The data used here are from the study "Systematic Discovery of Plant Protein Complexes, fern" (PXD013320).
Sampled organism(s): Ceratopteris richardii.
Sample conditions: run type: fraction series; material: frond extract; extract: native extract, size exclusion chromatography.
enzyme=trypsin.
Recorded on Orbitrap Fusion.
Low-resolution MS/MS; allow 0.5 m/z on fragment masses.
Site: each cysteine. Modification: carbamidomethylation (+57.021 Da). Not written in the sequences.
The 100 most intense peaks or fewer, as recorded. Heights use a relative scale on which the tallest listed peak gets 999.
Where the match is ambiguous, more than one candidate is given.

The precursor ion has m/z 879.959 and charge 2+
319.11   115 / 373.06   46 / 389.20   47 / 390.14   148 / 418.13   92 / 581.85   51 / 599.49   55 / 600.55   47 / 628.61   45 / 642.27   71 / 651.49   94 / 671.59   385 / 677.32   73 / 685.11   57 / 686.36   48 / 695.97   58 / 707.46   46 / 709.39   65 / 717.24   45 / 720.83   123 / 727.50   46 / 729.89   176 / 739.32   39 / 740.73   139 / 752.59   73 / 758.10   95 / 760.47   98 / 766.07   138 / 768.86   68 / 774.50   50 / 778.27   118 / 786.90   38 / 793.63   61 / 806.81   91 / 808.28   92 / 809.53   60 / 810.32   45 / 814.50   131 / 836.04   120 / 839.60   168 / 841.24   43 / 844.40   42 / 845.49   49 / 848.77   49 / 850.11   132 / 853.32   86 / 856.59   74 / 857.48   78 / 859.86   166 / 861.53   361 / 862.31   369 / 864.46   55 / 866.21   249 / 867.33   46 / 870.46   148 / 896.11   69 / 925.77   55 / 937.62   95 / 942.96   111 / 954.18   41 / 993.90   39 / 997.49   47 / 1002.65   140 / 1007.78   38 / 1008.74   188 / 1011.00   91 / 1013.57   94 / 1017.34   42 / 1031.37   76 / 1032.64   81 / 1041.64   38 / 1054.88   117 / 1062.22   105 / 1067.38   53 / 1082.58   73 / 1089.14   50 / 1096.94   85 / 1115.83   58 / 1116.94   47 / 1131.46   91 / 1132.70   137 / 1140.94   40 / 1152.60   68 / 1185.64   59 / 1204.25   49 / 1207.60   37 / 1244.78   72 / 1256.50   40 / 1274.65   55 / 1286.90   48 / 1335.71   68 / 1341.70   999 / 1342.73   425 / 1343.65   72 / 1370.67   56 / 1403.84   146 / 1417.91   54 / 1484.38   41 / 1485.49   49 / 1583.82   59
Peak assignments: {"389.20": "y3 +LEK", "599.49": "y5 +PL", "727.50": "y6 +Q", "1002.65": "y8 +QM[Oxidation]", "1131.46": "y9 +E", "1244.78": "y10 +I", "1341.70": "y11 +P", "671.59": "y11++", "720.83": "y12++ +V", "778.27": "y13++ +N", "806.81": "y14++ +G", "319.11": "b3 +FGN", "418.13": "b4 +V", "1032.64": "b9", "1370.67": "b12 +QPL", "709.39": "y6-H2O", "856.59": "y7-H2O", "739.32": "b7-H2O", "390.14": "a4", "1342.73": "y11 isotope"}
Candidates, best first: {"FGNVPIEQM[Oxidation]QPLLEK": "99%"}
Calculated mass: 1757.9022 Da; Cleavages seen: 10 of 14; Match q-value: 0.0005; Protein: NADP-dependent oxidoreductase domain-containing protein (KP509_06G066700, A0A8T2UJ66); Protein positions: 245-259; Organism: Ceratopteris richardii; Measured neutral mass: 1757.903 Da; Order not shown by the fragments: Q8-M9, P11-L12, L13-K15